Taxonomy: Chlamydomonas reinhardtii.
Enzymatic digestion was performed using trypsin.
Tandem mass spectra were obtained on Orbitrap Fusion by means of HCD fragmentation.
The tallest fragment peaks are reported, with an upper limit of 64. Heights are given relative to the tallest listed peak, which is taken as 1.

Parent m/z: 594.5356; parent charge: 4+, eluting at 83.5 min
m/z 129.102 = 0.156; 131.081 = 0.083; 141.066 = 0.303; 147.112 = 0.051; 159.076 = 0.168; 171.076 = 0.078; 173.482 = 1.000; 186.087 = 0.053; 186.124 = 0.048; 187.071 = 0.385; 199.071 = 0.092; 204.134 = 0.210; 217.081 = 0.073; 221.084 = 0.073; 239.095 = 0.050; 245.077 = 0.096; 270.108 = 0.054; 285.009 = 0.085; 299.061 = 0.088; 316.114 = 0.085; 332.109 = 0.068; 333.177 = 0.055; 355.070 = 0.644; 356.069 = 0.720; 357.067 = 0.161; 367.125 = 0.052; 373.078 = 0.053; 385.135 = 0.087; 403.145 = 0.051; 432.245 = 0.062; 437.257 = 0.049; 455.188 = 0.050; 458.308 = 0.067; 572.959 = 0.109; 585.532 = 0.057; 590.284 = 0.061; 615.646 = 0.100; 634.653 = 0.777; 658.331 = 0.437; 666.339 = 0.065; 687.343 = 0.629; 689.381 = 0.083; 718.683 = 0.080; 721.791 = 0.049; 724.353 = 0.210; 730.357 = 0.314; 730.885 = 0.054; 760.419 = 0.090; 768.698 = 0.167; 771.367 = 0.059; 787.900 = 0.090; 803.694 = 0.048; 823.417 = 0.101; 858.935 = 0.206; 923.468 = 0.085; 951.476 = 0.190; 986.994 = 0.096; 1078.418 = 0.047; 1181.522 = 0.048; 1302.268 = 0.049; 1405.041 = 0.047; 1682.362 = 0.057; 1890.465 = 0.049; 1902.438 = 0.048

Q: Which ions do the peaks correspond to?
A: 147.112 [y1+], 204.134 [y2+], 333.177 [y3+], 432.245 [y4+], 689.381 [y6+], 760.419 [y7+], 437.257 [y8++], 666.339 [y12++], 787.900 [y14++], 823.417 [y15++], 858.935 [y16++], 572.959 [y16+++], 615.646 [y18+++], 951.476 [y19++], 634.653 [y19+++], 986.994 [y20++], 658.331 [y20+++], 687.343 [y21+++], 730.357 [y22+++], 768.698 [y23+++], 187.071 [b2+], 316.114 [b3+], 403.145 [b4+], 129.102 [y1-H2O+], 186.124 [y2-H2O+], 385.135 [b4-H2O+], 159.076 [a2+], 590.284 [precursor-NH3++++], 186.087 [internal AGG], 199.071 [internal ES-H2O], 217.081 [internal ES], 245.077 [internal DE], 332.109 [internal DES]

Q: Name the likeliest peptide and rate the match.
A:
#1 ADESAGGAAADKEAEELAKEVEGK 99%